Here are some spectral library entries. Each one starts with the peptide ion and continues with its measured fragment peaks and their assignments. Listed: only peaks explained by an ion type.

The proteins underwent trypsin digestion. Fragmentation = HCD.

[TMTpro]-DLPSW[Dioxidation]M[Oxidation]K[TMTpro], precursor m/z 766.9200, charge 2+
<peaks>
305.215  0.26 intact tag
392.247  0.16 a1
420.242  1.00 b1
451.320  0.34 y1
505.332  0.24 a2
533.326  0.52 b2
689.418  0.10 a4
717.411  0.18 b4
734.919  0.42 prec-CH4SO^2+
936.512  0.30 y5-CH4SO
1000.510  0.10 y5
1049.596  0.13 y6-CH4SO
</peaks>
Probability: 0.90